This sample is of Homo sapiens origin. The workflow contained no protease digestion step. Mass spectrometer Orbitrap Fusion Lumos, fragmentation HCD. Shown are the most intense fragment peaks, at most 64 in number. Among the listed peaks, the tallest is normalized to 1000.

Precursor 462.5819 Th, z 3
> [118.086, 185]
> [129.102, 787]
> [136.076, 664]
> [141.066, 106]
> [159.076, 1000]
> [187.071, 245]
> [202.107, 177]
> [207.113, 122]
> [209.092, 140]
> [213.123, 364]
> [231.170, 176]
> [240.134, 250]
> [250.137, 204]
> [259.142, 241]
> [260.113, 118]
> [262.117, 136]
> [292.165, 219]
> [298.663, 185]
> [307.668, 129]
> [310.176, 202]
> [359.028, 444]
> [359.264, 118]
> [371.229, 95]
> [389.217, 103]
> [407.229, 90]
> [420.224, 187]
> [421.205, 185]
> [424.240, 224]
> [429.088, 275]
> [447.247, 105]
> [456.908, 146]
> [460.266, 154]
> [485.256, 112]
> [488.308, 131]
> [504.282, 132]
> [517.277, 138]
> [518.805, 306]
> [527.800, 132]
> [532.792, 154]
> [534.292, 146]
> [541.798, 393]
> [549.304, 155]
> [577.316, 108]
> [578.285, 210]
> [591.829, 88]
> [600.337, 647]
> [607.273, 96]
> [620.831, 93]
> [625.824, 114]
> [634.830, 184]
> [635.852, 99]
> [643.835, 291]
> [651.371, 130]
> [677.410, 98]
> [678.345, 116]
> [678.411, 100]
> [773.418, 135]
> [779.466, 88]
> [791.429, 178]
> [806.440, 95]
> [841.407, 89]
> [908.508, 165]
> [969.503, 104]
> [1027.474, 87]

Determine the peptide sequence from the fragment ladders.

The precursor is at m/z 462.5819, its charge is 3+, and its neutral mass is 1384.724 Da.

y series (read from the C-terminus; start 19.018, water plus a proton):
y1 118.086: +99.068 = V
y2 231.170: +113.084 = L/I
y3 359.264: +128.094 = K
y4 488.308: +129.044 = E
y5 651.371: +163.063 = Y
y6 779.466: +128.095 = K
y7 908.508: +129.042 = E
MH+ - last y ion: 477.22 = a gap that this step does not resolve

b ladder, starting at 1.007 for a proton, read from the N-terminus:
b(n) 187.071: +186.064 = a gap that may be W, or A + D, or E + G (this step gives no order)
b(n) 607.273: +420.202 = a gap that this step does not resolve
b(n) 1027.474: +420.201 = a gap that this step does not resolve
How far from the last b ion to MH+ minus water? 340.25 = a gap that this step does not resolve

Given the precursor mass, the b ion at 187.071 and the y ion at 908.508 break bonds that are 291.16 apart: a gap that may be K + Y (this step gives no order)

So far the sequence reads <186.064><291.16>EKYEKLV, with masses in place of the unread parts. I and L are not distinguished.

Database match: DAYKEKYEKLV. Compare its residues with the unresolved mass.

Gap 186.064 -> DA (186.064)
Gap 291.16 -> YK (291.158)
Calculated mass 1384.724 Da; observed 1384.724 Da.

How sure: confident, 99%
Annotated peaks: y1+ (118.086) | imm(Y) (136.076) | a2+ (159.076) | b2+ (187.071) | y2+ (231.170) | y3+ (359.264) | EKL internal (371.229) | YKE internal (421.205) | y10+++ (424.240) | p-NH3+++ (456.908) | y4+ (488.308) | y8++ (518.805) | YEKL internal (534.292) | YKEK internal (549.304) | b9++ (578.285) | y9-NH3++ (591.829) | y9++ (600.337) | b5+ (607.273) | b10-H2O++ (625.824) | b10++ (634.830) | y10++ (635.852) | y5+ (651.371) | y6+ (779.466) | y7+ (908.508) | b8+ (1027.474)